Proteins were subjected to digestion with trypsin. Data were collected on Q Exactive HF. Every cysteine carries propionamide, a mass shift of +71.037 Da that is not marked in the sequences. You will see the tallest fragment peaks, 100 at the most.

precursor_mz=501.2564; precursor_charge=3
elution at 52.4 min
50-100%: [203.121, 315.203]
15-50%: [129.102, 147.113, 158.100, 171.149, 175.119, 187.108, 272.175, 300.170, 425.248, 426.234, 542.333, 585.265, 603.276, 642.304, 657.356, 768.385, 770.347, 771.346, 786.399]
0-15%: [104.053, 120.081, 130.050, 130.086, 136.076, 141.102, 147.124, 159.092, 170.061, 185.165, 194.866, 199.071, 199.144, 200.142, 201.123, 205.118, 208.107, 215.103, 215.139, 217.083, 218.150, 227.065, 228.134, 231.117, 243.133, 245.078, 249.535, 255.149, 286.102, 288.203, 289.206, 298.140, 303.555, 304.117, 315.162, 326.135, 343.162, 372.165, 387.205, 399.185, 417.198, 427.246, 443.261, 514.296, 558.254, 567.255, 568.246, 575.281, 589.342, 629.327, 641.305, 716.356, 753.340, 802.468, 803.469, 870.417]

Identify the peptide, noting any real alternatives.
WLSSEIEDVQPAK (99%)

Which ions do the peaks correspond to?
129.10 = y1-H2O; 130.09 = y1-NH3; 147.11 = y1; 159.09 = Imm-W; 201.12 = y2-NH3; 218.15 = y2; 272.18 = a2; 300.17 = b2; 315.20 = y3; 343.16 = internal DVQ; 387.21 = b3; 417.20 = internal LSSE; 425.25 = y4-H2O; 426.23 = y4-NH3; 443.26 = y4; 542.33 = y5; 575.28 = a5; 585.27 = b5-H2O; 603.28 = b5; 657.36 = y6; 716.36 = b6; 768.39 = y7-H2O; 786.40 = y7

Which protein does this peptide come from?
NADH dehydrogenase [ubiquinone] 1 alpha subcomplex subunit 9, mitochondrial (NDUFA9, P34943), residues 361 to 373.

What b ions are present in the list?
b2, b3, b5 and b6.